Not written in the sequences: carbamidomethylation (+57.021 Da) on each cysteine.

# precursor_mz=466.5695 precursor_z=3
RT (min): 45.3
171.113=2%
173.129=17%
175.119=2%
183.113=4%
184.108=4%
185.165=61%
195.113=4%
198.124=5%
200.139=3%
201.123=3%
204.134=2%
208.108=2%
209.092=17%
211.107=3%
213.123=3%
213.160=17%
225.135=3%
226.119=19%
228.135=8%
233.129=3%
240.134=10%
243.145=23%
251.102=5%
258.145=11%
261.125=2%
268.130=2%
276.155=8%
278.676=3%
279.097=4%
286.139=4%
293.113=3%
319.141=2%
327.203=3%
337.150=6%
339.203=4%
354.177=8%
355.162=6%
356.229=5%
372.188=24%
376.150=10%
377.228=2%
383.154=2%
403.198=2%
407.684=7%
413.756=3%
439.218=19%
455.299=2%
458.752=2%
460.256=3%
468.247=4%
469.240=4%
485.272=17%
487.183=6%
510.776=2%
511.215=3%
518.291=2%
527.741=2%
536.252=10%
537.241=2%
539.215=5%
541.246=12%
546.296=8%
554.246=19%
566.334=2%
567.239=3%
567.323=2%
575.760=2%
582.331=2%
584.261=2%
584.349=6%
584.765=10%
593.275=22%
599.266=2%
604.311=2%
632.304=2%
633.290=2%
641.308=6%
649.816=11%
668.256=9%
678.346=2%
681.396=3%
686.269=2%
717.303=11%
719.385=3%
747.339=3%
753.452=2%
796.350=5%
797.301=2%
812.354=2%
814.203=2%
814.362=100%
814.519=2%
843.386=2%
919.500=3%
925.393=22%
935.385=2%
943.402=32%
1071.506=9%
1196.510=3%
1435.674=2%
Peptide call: VLNKEPYDYEK (99%)
PTMs: none
Chemical formula: C64H96N14O21
Theoretical neutral mass: 1396.6874 Da
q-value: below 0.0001
From protein: Uncharacterized protein (aq_492, O66782)
Protein positions: 92-102
Neutral mass: 1396.687 Da
Residues whose order the peaks leave open: E10-K11
Annotated peaks: 185.17 is a2; 200.14 is internal LN-CO; 211.11 is y3-H2O^2+; 213.16 is b2; 228.14 is internal LN; 233.13 is internal PY-CO; 243.15 is internal NK; 251.10 is internal YD-CO; 258.15 is y2-H2O; 261.13 is internal PY; 276.16 is y2; 279.10 is internal YD; 293.11 is internal YE; 327.20 is b3; 354.18 is internal NKE-H2O; 356.23 is internal LNK; 372.19 is internal NKE; 376.15 is internal PYD; 407.68 is y6^2+; 439.22 is y3; 455.30 is b4; 469.24 is internal NKEP; 485.27 is internal LNKE; 527.74 is y8-NH3^2+; 536.25 is y8^2+; 539.22 is internal PYDY; 554.25 is y4; 566.33 is b5-H2O; 584.77 is y9-NH3^2+; 593.28 is y9^2+; 641.31 is y10-NH3^2+; 649.82 is y10^2+; 668.26 is internal PYDYE; 681.40 is b6; 717.30 is y5; 796.35 is y6-H2O; 814.36 is y6; 925.39 is y7-H2O; 943.40 is y7; 1071.51 is y8

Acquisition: The sample derives from Aquifex aeolicus. Digested with trypsin. These are HCD spectra acquired on Q Exactive.